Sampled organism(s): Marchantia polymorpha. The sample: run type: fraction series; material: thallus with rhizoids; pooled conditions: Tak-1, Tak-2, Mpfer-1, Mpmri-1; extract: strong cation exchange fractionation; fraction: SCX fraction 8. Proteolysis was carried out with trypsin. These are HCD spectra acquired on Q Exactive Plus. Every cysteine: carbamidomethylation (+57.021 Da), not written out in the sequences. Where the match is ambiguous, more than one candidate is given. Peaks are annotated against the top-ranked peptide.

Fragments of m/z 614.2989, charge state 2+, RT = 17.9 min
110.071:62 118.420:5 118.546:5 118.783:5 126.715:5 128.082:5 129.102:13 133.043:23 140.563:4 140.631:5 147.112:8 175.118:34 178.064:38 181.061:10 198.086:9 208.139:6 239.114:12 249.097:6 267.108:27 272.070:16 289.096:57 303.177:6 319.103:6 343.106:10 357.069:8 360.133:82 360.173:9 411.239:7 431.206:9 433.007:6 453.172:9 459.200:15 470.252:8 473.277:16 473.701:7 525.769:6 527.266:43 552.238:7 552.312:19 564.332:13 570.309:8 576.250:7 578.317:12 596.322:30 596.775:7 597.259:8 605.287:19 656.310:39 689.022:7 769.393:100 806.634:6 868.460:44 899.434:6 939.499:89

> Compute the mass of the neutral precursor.
That works out to 1226.583 Da: (m/z − 1.00728) × 2.

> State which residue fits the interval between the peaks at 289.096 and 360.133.
Gap of 71.037 observed, consistent with residue mass 71.037 for alanine (A).

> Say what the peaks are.
y1+ +R (175.118); y5+ (527.266); y6+ +E (656.310); y7+ +L (769.393); y8+ +V (868.460); y9+ +A (939.499); b2+ +CQ (289.096); b3+ +A (360.133); b4+ +V (459.200); y10-NH3++ (525.769); b2-NH3+ (272.070); b3-NH3+ (343.106); a1+ (133.043); a4+ (431.206); parent-H2O++ (605.287); int HT (239.114); immonium H (110.071)

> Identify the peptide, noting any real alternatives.
CQAVLEGGHTR - 0.99